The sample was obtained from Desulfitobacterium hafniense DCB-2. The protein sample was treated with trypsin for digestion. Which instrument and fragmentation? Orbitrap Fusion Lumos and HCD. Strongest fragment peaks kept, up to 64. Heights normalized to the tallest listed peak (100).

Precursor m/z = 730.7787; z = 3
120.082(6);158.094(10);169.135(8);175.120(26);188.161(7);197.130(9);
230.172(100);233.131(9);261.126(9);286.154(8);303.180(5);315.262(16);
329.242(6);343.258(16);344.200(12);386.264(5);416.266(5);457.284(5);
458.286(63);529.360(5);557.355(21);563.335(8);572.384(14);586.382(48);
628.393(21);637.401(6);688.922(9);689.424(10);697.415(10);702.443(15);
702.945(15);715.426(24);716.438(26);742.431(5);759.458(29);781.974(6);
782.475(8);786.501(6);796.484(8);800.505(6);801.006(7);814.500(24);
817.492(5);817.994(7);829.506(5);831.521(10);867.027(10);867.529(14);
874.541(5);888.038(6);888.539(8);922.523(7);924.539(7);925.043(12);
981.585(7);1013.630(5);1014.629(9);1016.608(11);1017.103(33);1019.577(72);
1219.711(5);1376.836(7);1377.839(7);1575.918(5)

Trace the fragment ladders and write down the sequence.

The precursor at m/z 730.7787, charge 3+, has a neutral mass of 2189.314 Da.

y-ion ladder, read starting at the C-terminus, from H2O plus a proton (19.018):
y1 175.120: +156.102 = R
y? 303.180: +128.060 = possibly Q, or A + G
y? 416.266: +113.086 = L/I
y? 563.335: +147.069 = F
y? 759.458: +196.123 = possibly P + V
y? 922.523: +163.065 = Y
y? 1019.577: +97.054 = P
y? 1376.836: +357.259 = K(+229.16)
Last y ion to MH+: 813.49 = a gap that this step does not resolve

Reading the b ions from the N-terminus, with a proton (1.007) as the start:
b1 343.258: +342.251 = L/I with the terminal +229.16
b2 458.286: +115.028 = D
b3 557.355: +99.069 = V
b4 628.393: +71.038 = A
b5 715.426: +87.033 = S
b6 814.500: +99.074 = V

From these steps alone: [TMT6plex]-LDVASVK[TMT6plex]PY(196.123 Da)FL(128.060 Da)R. Any L could be I.

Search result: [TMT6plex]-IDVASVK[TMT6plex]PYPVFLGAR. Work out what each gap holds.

196.123 = PV (calculated 196.121)
128.060 = GA (calculated 128.059)
Whole peptide: calculated 2189.298 Da, measured 2189.314.

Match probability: 99%
Peaks accounted for: y1 (175.120), y3 (303.180), y4 (416.266), y5 (563.335), y7 (759.458), y8 (922.523), y9 (1019.577), y10 (1376.836), y10++ (688.922), y12++ (781.974), y13++ (817.492), y14++ (867.027), y15++ (924.539), b1 (343.258), b2 (458.286), b3 (557.355), b4 (628.393), b5 (715.426), b6 (814.500), b7++ (586.382), b9++ (716.438), b12++ (888.038), y1-NH3 (158.094), y3-NH3 (286.154), y7-NH3 (742.431), b5-H2O (697.415), b6-H2O (796.484), a1 (315.262), a3 (529.360), a6 (786.501), internal-PV-CO (169.135), internal-PV (197.130), internal-PY-CO (233.131), internal-PY (261.126), internal-PVF (344.200), internal-PVFL (457.284), Imm-F (120.082), cleaved tag (230.172), y10++ isotope (689.424), y12++ isotope (782.475), y13++ isotope (817.994), y14++ isotope (867.529), b12++ isotope (888.539), y15++ isotope (925.043), y10 isotope (1377.839)